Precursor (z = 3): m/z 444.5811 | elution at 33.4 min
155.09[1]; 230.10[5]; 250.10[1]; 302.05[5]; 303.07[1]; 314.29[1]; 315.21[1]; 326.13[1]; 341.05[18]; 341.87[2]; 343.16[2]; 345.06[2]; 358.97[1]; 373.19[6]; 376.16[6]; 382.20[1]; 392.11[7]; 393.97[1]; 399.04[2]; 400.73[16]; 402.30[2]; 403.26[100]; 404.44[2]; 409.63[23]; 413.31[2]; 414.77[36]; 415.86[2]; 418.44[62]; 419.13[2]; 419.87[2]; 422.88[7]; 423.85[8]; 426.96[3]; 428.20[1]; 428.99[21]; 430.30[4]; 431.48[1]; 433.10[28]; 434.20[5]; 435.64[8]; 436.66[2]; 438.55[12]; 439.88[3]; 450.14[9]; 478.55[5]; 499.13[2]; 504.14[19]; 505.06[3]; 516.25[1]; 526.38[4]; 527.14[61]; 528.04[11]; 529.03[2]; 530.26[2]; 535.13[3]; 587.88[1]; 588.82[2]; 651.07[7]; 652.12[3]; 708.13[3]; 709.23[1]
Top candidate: (+229.16)-C(+57.02)HPGFAGK(+229.16) [very strong, 99%]
Mods: a TMT 6/10/11-plex tag on the N-terminus, carbamidomethylation on C1 and a TMT 6/10/11-plex tag on K8
Intensity explained: 56%
Backbone bonds with an ion: 5 of 7
Protein: Nephronectin (Npnt, Q91V88)
Protein positions: 77-84
Neutral mass: 1330.721 Da
Stretches of unproven order: C1-H2, P3-G4
Fragment annotation:
155.09[1] <unknown>; 230.10[5] <unknown>; 250.10[1] <unknown>; 302.05[5] <unknown>; 303.07[1] <unknown>; 314.29[1] <unknown>; 315.21[1] <unknown>; 326.13[1] <unknown>; 341.05[18] <b4^2+>; 341.87[2] <unknown>; 343.16[2] <unknown>; 345.06[2] <unknown>; 358.97[1] <unknown>; 373.19[6] <unknown>; 376.16[6] <y1>; 382.20[1] <unknown>; 392.11[7] <unknown>; 393.97[1] <unknown>; 399.04[2] <unknown>; 400.73[16] <unknown>; 402.30[2] <unknown>; 403.26[100] <y6^2+>; 404.44[2] <unknown>; 409.63[23] <unknown>; 413.31[2] <unknown>; 414.77[36] <b5^2+>; 415.86[2] <unknown>; 418.44[62] <unknown>; 419.13[2] <unknown>; 419.87[2] <unknown>; 422.88[7] <unknown>; 423.85[8] <unknown>; 426.96[3] <unknown>; 428.20[1] <unknown>; 428.99[21] <unknown>; 430.30[4] <unknown>; 431.48[1] <unknown>; 433.10[28] <y2>; 434.20[5] <y2 iso1>; 435.64[8] <unknown>; 436.66[2] <unknown>; 438.55[12] <prec-18^3+>; 439.88[3] <unknown>; 450.14[9] <b6^2+>; 478.55[5] <b7^2+>; 499.13[2] <unknown>; 504.14[19] <y3>; 505.06[3] <y3 iso1>; 516.25[1] <unknown>; 526.38[4] <unknown>; 527.14[61] <b2>; 528.04[11] <b2 iso1>; 529.03[2] <unknown>; 530.26[2] <unknown>; 535.13[3] <unknown>; 587.88[1] <unknown>; 588.82[2] <unknown>; 651.07[7] <unknown>; 652.12[3] <unknown>; 708.13[3] <unknown>; 709.23[1] <unknown>

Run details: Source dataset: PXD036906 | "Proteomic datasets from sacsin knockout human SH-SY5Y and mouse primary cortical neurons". The origin of the sample is Mus musculus. The digestion used trypsin. Fragmentation by CID. The fragment scans are low resolution (about ±0.5 m/z).